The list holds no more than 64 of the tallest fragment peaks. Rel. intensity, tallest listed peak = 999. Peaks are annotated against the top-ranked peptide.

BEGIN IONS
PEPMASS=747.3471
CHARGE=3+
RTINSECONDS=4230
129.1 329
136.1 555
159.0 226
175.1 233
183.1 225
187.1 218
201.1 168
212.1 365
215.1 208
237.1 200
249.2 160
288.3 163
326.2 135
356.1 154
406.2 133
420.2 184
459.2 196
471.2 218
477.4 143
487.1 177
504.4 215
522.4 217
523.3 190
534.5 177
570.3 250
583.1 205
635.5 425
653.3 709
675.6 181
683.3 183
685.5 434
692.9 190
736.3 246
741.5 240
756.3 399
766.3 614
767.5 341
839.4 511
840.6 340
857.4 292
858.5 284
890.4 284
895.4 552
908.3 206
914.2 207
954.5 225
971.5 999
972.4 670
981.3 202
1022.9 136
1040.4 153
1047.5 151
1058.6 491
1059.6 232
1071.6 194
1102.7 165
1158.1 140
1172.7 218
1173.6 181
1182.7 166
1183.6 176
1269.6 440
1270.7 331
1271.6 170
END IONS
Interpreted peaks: 971.5 b9; 653.3 y5; 972.4 b9 13C; 766.3 y6; 136.1 imm Y; 895.4 y7; 839.4 b8-H2O; 1058.6 y8; 1269.6 y10; 685.5 b6; 635.5 y10 2+; 756.3 b7; 767.5 y6 13C; 1270.7 y10 13C; 129.1 a1; 857.4 b8; 570.3 b5; 741.5 p-H2O 3+; 175.1 y1; 1059.6 y8 13C; 471.2 b4; 1172.7 y9; 522.4 y4; 1173.6 y9 13C; 1182.7 b11; 288.3 y2; 356.1 b3; 477.4 b9-H2O 2+
Sequences that fit:
  RAQDVDATNPNYEIMCMIR | 0.99
PTMs: none
Precursor mass error: +0.5 ppm
Explained intensity: 59%
Backbone bonds with an ion: 15 of 18
From protein: Kinesin-like protein KIF2A (Kif2a, P28740)
Protein positions: 183-201
Stretches of unproven order: R1-Q3, C16-M17

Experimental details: Derived from Mus musculus. Sample conditions: strain: Swiss; material: brain synaptic membrane fraction; time: postnatal day 15. Enzymatic digestion was performed using trypsin. Note that the data were acquired on Orbitrap Fusion with HCD fragmentation. Expect fragment mass errors of up to 0.5 m/z.